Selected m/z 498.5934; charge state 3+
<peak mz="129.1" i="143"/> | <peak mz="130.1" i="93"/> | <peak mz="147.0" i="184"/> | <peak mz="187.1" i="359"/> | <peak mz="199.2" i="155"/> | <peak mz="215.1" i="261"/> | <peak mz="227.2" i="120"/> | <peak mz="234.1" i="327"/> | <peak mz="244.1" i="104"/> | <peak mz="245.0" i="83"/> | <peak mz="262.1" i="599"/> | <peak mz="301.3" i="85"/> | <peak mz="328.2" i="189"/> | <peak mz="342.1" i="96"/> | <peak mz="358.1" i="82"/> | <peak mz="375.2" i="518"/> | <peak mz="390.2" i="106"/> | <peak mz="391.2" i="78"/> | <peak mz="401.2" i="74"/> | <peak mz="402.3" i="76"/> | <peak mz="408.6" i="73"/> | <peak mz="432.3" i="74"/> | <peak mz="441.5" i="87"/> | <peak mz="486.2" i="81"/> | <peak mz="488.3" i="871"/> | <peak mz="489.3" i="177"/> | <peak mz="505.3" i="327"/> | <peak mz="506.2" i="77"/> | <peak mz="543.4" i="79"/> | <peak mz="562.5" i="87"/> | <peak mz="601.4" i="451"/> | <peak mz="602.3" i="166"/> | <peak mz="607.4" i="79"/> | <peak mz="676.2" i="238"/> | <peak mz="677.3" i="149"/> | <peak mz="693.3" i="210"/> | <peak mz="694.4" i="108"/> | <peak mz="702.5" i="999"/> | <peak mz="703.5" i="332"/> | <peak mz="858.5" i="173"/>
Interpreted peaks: y1-H2O (129.1), y1 (147.0), a2 (234.1), b2-H2O or y2-H2O (244.1), y2 or b2 (262.1), y5++ (301.3), y3 (375.2), b3 (390.2), y7++ (401.2), y4 (488.3), y4 M+1 (489.3), b4 (505.3), b4 M+1 (506.2), y5 (601.4), y5 M+1 (602.3), b6-NH3 (676.2), b6 (693.3), b6 M+1 (694.4), y6 (702.5), y6 M+1 (703.5), y8 (858.5)
Best hit: NFQDMGVTLLIDK 99%
Calculated monoisotopic mass: 1492.7596 Da
Explained intensity: 73%
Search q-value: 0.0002
Taxon: Ruminiclostridium cellulolyticum
Neutral mass: 1492.758 Da
Order taken from the database: N1-Q3, I11-D12

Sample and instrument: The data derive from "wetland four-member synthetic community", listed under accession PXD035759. Sample details: organism: Ruminiclostridium cellulolyticum + Desulfovibrio vulgaris + Methanospirillum hungatei + Methanosaeta concilii; strain: H10 + Hildenborough + JF-1 + GP6; material: cells (quad-culture cell pellet); medium: modified VM medium with 10 g/L cellulose. The digesting enzyme was trypsin. Mass spectrometer: LTQ Orbitrap Elite. Fragmentation method: HCD. The fragment scans are low resolution (about ±0.5 m/z).